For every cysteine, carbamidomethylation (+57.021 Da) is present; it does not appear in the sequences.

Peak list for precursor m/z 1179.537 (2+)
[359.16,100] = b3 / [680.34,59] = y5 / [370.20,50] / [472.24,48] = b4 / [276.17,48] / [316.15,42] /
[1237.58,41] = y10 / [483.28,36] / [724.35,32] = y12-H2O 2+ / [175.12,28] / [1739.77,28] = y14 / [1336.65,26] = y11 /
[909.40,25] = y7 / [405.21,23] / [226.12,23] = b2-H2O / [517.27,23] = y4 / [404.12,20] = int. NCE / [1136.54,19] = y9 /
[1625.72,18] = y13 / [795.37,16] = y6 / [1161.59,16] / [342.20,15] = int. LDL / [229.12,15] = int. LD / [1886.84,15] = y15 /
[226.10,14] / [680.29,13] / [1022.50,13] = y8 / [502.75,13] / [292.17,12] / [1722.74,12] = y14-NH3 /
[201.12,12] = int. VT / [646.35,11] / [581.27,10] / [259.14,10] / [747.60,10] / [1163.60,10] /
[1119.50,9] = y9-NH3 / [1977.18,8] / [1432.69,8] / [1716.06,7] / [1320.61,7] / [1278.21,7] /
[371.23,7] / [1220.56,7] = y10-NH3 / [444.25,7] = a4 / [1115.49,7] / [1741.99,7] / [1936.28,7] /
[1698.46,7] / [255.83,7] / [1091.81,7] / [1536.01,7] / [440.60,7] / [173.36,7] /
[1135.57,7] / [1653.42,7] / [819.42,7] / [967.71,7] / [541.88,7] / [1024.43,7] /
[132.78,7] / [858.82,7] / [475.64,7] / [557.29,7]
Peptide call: (+43.01)-SLDLFNCEVTNLNDYRENV [confident]
Formula: C99H152N28O37S
Calculated mass: 2357.0594 Da
Matched intensity: 53%
Cleavages seen: 12 of 18
Source protein: Acidic leucine-rich nuclear phosphoprotein 32 family member A (ANP32A, P39687)
Position in protein: 117-135
Taxon: Homo sapiens
Observed mass: 2357.059 Da

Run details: The biological material was derived from Homo sapiens. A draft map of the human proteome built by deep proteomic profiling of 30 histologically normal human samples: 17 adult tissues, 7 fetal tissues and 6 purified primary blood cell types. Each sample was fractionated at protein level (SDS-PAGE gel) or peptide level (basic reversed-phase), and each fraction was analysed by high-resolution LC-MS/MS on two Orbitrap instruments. Recorded for this sample: clinical group: histologically normal; time: adult; material: CD4+ T cells; extract: basic reversed-phase peptide fractionation; method: basic reversed-phase fractionation, LTQ Orbitrap Elite; fraction: 09. Spectra were acquired by HCD fragmentation.